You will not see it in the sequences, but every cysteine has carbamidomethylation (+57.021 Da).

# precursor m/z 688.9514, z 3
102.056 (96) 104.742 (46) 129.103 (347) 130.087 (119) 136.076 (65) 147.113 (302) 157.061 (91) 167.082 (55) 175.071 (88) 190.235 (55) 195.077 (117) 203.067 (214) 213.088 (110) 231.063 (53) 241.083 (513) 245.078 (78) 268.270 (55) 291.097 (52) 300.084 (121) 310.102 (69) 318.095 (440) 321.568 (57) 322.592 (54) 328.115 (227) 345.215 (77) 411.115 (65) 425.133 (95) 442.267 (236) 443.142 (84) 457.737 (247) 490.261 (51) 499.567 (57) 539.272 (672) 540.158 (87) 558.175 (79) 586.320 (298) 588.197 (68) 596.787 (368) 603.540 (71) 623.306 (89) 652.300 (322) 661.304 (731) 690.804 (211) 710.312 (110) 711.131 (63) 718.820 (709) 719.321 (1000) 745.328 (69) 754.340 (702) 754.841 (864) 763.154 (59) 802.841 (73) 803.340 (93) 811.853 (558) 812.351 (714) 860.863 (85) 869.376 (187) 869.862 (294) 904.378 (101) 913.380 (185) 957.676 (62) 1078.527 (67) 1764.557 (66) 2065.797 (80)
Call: [Gln->pyro-Glu]-QESDDADEDYGRDSGPPTK
Chance of being right: 99%
Mods: cyclisation to pyroglutamate on the N-terminus | Elemental formula: C83H121N23O39 | Share of listed intensity explained: 82% | Bonds covered: 13 of 18 | Source protein: Nuclear ubiquitous casein and cyclin-dependent kinase substrate 1 (NUCKS1, Q9H1E3) | Measured neutral mass: 2063.832 Da | Order not fixed by the main ion series: Q1-E2, G11-D13, S14-G15, P17-T18
Fragment matches:
102.06: imm(E)
129.10: y1-H2O
130.09: y1-NH3
136.08: imm(Y)
147.11: y1
175.07: SD-CO internal
203.07: SD internal
213.09: a2
231.06: DD internal
241.08: b2
245.08: DE internal
300.08: SDD-H2O internal
310.10: b3-H2O
318.10: SDD internal
328.12: b3
345.22: y3
425.13: b4-H2O
442.27: y4
443.14: b4
457.74: y9++
539.27: y10++
540.16: b5-H2O
558.18: b5
586.32: y6
596.79: y11++
652.30: y12-H2O++
661.30: y12++
710.31: y13-NH3++
718.82: y13++
719.32: y13++ isotope
745.33: y14-H2O++
754.34: y14++
754.84: y14++ isotope
802.84: y15-H2O++
803.34: y15-NH3++
811.85: y15++
812.35: y15++ isotope

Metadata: Material from Homo sapiens was analysed. Sample details: method: Q Exactive, LC-MS/MS. Dissociation method: HCD.